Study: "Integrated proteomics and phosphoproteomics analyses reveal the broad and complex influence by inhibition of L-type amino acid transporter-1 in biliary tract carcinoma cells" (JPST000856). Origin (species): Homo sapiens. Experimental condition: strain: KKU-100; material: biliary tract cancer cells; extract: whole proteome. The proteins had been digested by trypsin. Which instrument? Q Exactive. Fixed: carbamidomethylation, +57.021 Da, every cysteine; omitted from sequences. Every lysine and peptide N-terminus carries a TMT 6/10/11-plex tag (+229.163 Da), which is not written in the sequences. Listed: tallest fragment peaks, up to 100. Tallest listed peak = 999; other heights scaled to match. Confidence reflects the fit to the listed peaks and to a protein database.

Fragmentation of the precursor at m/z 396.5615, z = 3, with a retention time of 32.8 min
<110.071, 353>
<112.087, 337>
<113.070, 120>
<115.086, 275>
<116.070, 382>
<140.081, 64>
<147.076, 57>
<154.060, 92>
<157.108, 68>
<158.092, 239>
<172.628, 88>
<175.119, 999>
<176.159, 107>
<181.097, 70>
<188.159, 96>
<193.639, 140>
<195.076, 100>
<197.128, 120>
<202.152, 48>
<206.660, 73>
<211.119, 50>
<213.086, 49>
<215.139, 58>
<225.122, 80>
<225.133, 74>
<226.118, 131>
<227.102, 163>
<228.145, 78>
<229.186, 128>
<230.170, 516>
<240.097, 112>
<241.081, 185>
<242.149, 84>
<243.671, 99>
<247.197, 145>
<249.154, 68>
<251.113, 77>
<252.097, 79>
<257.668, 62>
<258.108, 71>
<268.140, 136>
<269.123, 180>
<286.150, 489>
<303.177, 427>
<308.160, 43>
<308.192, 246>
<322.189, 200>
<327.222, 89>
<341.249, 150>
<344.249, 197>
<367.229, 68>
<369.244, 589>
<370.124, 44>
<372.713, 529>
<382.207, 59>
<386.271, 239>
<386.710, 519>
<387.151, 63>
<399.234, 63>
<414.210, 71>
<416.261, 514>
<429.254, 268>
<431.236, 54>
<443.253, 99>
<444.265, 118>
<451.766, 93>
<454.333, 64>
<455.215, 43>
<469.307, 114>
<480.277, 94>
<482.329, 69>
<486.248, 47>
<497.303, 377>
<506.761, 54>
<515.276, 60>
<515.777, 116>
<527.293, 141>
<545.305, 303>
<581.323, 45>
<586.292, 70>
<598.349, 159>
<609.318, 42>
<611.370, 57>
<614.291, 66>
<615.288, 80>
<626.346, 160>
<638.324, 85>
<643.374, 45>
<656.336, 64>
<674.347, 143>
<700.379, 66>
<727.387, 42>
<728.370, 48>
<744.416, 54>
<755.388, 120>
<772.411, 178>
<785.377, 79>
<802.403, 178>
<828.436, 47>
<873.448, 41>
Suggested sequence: RQEELQR
Assignment confidence: confident, 99%
Modifications: only the fixed ones
Monoisotopic mass: 1186.6621 Da
Mass error: +0.5 ppm
Intensity explained: 47%
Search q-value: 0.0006
Order taken from the database: none
Marked peaks:
175.119: y1
303.177: y2
416.261: y3
545.305: y4
674.347: y5
802.403: y6
268.140: y6^3
386.271: b1
193.639: b1^2
257.668: b2^2
643.374: b3
322.189: b3^2
772.411: b4
386.710: b4^2
443.253: b5^2
157.108: y1-18
158.092: y1-17
286.150: y2-17
399.234: y3-17
527.293: y4-18
656.336: y5-18
785.377: y6-17
497.303: b2-17
249.154: b2-17^2
626.346: b3-17
755.388: b4-17
744.416: a4
387.151: int QEE
112.087: imm(R-17)
230.170: cleaved tag